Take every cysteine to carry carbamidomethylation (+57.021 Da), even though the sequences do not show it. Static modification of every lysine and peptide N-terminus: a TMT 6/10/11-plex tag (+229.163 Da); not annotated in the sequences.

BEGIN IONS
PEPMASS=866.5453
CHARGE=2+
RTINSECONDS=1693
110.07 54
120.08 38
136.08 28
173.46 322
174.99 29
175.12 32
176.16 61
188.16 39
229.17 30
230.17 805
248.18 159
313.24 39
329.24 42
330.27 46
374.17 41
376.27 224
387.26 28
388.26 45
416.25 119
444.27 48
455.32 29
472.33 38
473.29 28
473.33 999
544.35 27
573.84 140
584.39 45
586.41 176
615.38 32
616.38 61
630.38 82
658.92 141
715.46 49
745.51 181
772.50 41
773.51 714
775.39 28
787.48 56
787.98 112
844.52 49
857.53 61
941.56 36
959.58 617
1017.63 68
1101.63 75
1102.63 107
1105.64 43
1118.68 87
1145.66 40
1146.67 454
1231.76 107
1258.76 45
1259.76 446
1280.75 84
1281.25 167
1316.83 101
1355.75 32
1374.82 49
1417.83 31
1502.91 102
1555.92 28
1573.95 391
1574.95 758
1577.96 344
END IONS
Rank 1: WKPFEIPK [0.99]
PTMs: only the fixed ones; Molecular formula: C77[13C]12H137N14[15N]3O17; Calculated monoisotopic mass: 1731.0692 Da; Share of listed intensity explained: 61%; Bonds covered: 6 of 7; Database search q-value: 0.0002
Identified fragments: y2 473.33 | cleaved tag 230.17 | b2 773.51 | y6 959.58 | b5 1146.67 | b6 1259.76 | y1 376.27 | a2 745.51 | y3 586.41 | y7++ 658.92 | b5++ 573.84 | b1 416.25 | a6 1231.76 | y7 1316.83 | a5 1118.68 | b6++ 630.38 | b4 1017.63 | precursor-H2O++ 857.53 | y5-H2O 844.52 | y4 715.46 | a1 388.26 | PFE internal 374.17 | imm(F) 120.08 | y6-H2O 941.56 | y2-H2O 455.32

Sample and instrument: Sample from Homo sapiens. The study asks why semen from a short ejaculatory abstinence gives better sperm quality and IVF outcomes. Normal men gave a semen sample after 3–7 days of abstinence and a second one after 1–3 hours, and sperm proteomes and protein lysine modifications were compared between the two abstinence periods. Conditions of this sample: material: sperm from semen; clinical group: normal. The proteins had been digested by trypsin. For these measurements the instrument was Orbitrap Fusion and fragmentation was done by HCD.